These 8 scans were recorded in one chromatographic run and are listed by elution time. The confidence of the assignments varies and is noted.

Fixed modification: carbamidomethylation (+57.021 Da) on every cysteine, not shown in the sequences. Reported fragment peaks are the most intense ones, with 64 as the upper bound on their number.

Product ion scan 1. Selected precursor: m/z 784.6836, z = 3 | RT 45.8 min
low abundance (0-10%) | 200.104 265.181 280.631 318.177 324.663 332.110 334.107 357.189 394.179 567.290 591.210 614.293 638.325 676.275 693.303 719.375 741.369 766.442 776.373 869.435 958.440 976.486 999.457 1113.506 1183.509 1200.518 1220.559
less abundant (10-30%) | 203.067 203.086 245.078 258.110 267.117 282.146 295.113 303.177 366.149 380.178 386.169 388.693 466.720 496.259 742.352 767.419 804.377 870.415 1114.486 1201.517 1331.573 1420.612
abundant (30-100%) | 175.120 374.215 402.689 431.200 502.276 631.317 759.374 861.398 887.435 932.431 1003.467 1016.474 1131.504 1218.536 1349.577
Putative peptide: M[Oxidation]FAE[Dehydrated]AQKGAAMSDEQQEQAQR (prob. 0.80); else another sequence or form (prob. 0.20)
Assignments: y_1 (175.120) | internal AQ (200.104) | internal SD (203.067) | internal AM (203.086) | internal DE (245.078) | internal EQ (258.110) | a_2 (267.117) | b_2 (295.113) | y_2 (303.177) | internal SDE (332.110) | internal MSD (334.107) | y_3-NH3 (357.189) | b_3 (366.149) | y_3 (374.215) | internal EQQ (386.169) | b_7-NH3 2+ (394.179) | b_7 2+ (402.689) | b_8 2+ (431.200) | b_9 2+ (466.720) | y_4 (502.276) | y_5-NH3 (614.293) | y_5 (631.317) | b_6 (676.275) | y_6-H2O (741.369) | y_6-NH3 (742.352) | y_6 (759.374) | a_7 (776.373) | b_7 (804.377) | b_8 (861.398) | y_7-NH3 (870.415) | y_7 (887.435) | b_9 (932.431) | y_8-NH3 (999.457) | b_10 (1003.467) | y_8 (1016.474) | y_9-NH3 (1114.486) | y_9 (1131.504) | y_10-H2O (1200.518) | y_10-NH3 (1201.517) | y_10 (1218.536) | y_11-H2O (1331.573) | y_11 (1349.577) | y_12 (1420.612)

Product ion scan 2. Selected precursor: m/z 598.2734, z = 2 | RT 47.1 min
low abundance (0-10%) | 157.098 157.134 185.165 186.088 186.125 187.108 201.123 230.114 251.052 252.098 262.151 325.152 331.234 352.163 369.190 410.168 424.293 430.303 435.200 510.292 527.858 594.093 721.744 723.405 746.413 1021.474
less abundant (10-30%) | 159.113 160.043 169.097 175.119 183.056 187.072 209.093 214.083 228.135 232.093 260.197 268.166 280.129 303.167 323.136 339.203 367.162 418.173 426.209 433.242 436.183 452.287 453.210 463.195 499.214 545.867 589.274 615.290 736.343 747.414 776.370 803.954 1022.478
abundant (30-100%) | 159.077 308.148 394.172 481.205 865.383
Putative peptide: SSGVEFYGPN[Ammonia-loss]R (prob. 0.75); else another sequence or form (prob. 0.25)
Assignments: y_1 (175.119) | b_3-H2O (214.083) | b_3 (232.093) | y_3-NH3 (352.163) | y_3 (369.190) | y_4 (426.209) | y_5 (589.274) | y_6 (736.343) | y_7 (865.383) | y_9 (1021.474) | y_9 isotope (1022.478)

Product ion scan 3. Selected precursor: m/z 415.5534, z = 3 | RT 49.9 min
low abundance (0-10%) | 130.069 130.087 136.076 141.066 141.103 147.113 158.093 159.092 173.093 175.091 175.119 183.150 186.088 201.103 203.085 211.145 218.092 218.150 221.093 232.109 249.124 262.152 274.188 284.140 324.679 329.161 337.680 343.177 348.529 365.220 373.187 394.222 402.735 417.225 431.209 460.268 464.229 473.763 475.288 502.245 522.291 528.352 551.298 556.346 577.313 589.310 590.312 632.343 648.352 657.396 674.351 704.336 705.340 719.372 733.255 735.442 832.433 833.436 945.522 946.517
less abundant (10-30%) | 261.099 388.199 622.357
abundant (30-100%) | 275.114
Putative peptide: MAPIKDEWVR (prob. 0.90)
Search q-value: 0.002; Source protein: GPR1/FUN34/yaaH family protein (CHLRE_17g700750v5, A8IQG4); Residues whose order the peaks leave open: M1-A2
Assignments: y_1-NH3 (158.093) | Imm-W (159.092) | a_2 (175.091) | y_1 (175.119) | b_2 (203.085) | y_2 (274.188) | y_3 (460.268) | y_4 (589.310) | y_5 (704.336) | y_6 (832.433) | y_7 (945.522)

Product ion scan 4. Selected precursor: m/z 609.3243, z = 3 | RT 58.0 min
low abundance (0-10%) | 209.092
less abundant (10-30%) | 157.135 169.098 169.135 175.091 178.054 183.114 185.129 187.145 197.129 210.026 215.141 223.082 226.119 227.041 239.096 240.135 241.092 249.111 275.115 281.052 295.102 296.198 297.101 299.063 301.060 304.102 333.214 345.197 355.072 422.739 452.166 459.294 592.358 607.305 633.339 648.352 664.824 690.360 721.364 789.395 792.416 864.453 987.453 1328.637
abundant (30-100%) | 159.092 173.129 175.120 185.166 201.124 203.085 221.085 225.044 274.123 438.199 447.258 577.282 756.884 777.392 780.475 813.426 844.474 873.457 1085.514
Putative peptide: VTLALDKD[Dehydrated]DPAKEDSVK (prob. 0.45); else VTLALDKDD[Dehydrated]PAKEDSVK (prob. 0.45)
Source protein: Uncharacterized protein (CHLRE_05g243800v5, A8I5A0)
Assignments, taking the likeliest candidate: a_2 (173.129) | b_2-H2O (183.114) | b_2 (201.124) | b_3-H2O (296.198) | y_3 (333.214) | internal KD[Dehydrated]DP (438.199) | y_5 (577.282) | y_11 2+ (607.305) | y_12 2+ (664.824) | y_13 2+ (721.364) | y_14 2+ (756.884) | y_15 2+ (813.426) | y_10 (1085.514) | y_12 (1328.637)

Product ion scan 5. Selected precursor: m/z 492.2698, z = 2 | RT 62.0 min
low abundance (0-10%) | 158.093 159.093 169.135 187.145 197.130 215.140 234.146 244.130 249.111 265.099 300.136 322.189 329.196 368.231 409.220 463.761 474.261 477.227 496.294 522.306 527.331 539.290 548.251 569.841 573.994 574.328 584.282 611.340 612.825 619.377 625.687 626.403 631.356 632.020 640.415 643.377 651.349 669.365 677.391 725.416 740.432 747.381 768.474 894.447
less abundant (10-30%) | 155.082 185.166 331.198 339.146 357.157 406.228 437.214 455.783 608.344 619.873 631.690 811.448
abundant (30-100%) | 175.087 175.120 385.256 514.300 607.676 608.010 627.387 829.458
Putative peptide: GPW[Oxidation]LEPLR (prob. 0.75); else another sequence or form (prob. 0.25)
Assignments: b_2 (155.082) | y_1-NH3 (158.093) | Imm-W (159.093) | y_1 (175.120) | internal PW[Oxidation] (300.136) | b_3-H2O (339.146) | b_3 (357.157) | y_3-NH3 (368.231) | y_3 (385.256) | y_6-H2O 2+ (406.228) | y_7 2+ (463.761) | y_4-H2O (496.294) | y_4 (514.300) | y_5 (627.387) | y_6-H2O (811.448) | y_6 (829.458)

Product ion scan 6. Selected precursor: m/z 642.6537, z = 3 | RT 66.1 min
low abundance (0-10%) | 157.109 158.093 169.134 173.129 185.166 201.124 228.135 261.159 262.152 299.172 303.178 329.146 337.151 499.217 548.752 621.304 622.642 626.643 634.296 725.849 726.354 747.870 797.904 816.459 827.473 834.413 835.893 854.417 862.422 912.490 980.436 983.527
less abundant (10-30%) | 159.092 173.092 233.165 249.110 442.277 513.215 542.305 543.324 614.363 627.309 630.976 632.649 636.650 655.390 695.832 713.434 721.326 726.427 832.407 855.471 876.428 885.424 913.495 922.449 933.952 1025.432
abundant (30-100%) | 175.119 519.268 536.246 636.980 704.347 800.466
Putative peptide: no confident match

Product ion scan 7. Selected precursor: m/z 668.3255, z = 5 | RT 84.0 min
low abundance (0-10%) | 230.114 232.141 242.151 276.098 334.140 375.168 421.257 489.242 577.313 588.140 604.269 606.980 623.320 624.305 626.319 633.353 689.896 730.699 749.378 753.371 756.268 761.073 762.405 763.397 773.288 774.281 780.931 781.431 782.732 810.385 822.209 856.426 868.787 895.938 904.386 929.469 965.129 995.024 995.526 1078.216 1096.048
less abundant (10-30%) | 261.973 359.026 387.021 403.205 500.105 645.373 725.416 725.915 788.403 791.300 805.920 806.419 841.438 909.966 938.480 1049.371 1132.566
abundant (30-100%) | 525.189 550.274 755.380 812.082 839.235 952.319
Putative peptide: TGAMNSGDGIAVGW[Dioxidation]LGHASFKDQEGRELFVR (prob. 0.40); else another sequence or form (prob. 0.60)
Assignments: b_3 (230.114) | internal GIA (242.151) | internal VGW[Dioxidation] (375.168) | y_3 (421.257) | y_15 3+ (606.980) | y_5-H2O (645.373) | y_19 3+ (755.380) | y_12 2+ (762.405) | b_9-H2O (773.288) | b_9-NH3 (774.281) | y_20 3+ (788.403) | b_9 (791.300) | y_13 2+ (805.920) | y_13 2+ isotope (806.419) | y_21 3+ (812.082) | y_14 2+ (841.438) | y_23 3+ (868.787) | b_10 (904.386) | y_15 2+ (909.966) | y_16-H2O 2+ (929.469) | y_16 2+ (938.480) | y_17 2+ (995.024) | y_17 2+ isotope (995.526) | y_19 2+ (1132.566)

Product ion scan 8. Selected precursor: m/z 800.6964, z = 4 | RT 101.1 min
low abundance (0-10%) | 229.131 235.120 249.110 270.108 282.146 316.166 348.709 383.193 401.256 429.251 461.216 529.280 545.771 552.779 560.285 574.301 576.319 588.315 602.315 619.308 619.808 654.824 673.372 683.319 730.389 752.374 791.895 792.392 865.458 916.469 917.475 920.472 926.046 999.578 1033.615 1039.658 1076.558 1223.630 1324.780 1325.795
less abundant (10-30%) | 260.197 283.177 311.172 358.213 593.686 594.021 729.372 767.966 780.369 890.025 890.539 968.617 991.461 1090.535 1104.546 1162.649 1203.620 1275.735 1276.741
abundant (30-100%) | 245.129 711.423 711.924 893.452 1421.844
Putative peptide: LPPHEVGYPGGVFAPFIPGDLAELKVKE[Dehydrated]IK (prob. 0.20); else LPPHEVGYPGGVFAPFIPGDLAE[Dehydrated]LKVKEIK (prob. 0.20); else another sequence or form (prob. 0.60)
Assignments, taking the likeliest candidate: y_2 (260.197) | internal PGD (270.108) | internal PGGV (311.172) | internal FAP (316.166) | internal PFI (358.213) | internal IPGD (383.193) | internal APFI (429.251) | internal PPHE (461.216) | internal PGGVFA (529.280) | b_11 2+ (552.779) | internal PPHEV (560.285) | b_5 (574.301) | y_16 3+ (593.686) | y_16 3+ isotope (594.021) | b_12 2+ (602.315) | b_6 (673.372) | internal PHEVGY (683.319) | y_13 2+ (711.423) | y_13 2+ isotope (711.924) | b_7 (730.389) | y_14 2+ (767.966) | a_8 (865.458) | y_16 2+ (890.025) | b_8 (893.452) | y_8 (968.617) | y_9 (1039.658) | a_11 (1076.558) | b_11 (1104.546) | b_12 (1203.620) | y_12 (1324.780) | y_13 (1421.844)

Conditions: The biological material was derived from Chlamydomonas reinhardtii. The study examines how the LHC-like protein LHL4, induced by UV-B and blue light photoreceptor signalling in Chlamydomonas reinhardtii, protects photosystem II under light stress. Crosslinking mass spectrometry was applied to LHL4-containing blue native gel bands from thylakoids to map its interaction with monomeric photosystem II core complexes. Mildly lysed cells crosslinked with DMTMM, thylakoids purified and separated by BN-PAGE; LHL4 bands excised, re-crosslinked, in-gel digested; 180 min LC gradient, Orbitrap Exploris 480, stepped HCD, charge 3-8. Digestion protease: trypsin. The spectra were recorded on Orbitrap Exploris 480.